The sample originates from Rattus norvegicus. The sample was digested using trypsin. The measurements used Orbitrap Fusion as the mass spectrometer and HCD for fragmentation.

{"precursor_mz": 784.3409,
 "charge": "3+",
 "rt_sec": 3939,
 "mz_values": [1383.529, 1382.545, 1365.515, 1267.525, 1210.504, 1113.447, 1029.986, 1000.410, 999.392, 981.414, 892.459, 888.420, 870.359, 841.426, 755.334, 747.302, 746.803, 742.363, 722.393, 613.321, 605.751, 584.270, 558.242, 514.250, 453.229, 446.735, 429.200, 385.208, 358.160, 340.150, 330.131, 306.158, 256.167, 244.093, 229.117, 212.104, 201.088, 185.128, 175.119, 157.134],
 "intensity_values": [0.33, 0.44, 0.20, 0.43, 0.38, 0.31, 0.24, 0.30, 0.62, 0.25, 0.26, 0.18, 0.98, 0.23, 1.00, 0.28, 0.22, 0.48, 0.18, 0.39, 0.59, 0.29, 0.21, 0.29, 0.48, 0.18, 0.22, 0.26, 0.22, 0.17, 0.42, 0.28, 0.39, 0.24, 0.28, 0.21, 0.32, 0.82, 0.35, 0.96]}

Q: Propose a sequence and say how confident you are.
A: ALAEEVEVQDGPNEDGNMFMR
Est. probability: 0.90

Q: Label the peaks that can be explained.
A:
* 175.119 = y1
* 306.158 = y2
* 453.229 = y3
* 584.270 = y4
* 755.334 = y6
* 870.359 = y7
* 999.392 = y8
* 1113.447 = y9
* 1210.504 = y10
* 605.751 = y10^2
* 1267.525 = y11
* 1382.545 = y12
* 185.128 = b2
* 256.167 = b3
* 385.208 = b4
* 514.250 = b5
* 613.321 = b6
* 742.363 = b7
* 841.426 = b8
* 1365.515 = y12-NH3
* 746.803 = y13-H2O^2
* 747.302 = y13-NH3^2
* 157.134 = a2
* 201.088 = int AE
* 212.104 = int PN
* 229.117 = int EV
* 244.093 = int QD
* 330.131 = int AEE
* 340.150 = int EEV-H2O
* 358.160 = int EEV
* 429.200 = int AEEV

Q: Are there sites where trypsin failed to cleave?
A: None were missed.

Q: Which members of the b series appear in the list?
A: b2, b3, b4, b5, b6, b7 and b8.

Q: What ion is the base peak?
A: The ion observed at m/z 755.334 is y6. It represents the last 6 residues (GNMFMR), charge 1+.